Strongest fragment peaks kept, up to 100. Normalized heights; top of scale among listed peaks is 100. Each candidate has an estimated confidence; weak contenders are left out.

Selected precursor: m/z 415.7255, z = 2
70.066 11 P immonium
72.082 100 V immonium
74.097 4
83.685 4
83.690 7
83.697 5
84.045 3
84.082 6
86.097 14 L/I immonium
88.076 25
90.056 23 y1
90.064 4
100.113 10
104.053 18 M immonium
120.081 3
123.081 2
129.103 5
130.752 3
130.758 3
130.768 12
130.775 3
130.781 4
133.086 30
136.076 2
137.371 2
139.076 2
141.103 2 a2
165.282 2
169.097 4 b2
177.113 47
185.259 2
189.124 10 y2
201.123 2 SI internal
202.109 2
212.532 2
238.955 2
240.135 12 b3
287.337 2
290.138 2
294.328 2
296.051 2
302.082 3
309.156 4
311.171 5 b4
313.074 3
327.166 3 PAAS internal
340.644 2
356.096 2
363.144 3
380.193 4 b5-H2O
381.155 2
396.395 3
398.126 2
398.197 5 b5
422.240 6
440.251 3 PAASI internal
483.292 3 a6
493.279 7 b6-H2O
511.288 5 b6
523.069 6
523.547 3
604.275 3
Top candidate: APAASIMVA [secure]
Monoisotopic mass: 829.4368 Da; Explained intensity: 48%; Cleavages seen: 7 of 8; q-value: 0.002

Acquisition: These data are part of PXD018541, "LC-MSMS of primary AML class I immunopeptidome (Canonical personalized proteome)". The biological source of the sample is Homo sapiens. Recorded for this sample: material: leukemic blasts; clinical group: acute myeloid leukemia; extract: MHC class I peptides. Digestion protocol: none (no protease). Note that the instrument was Q Exactive HF.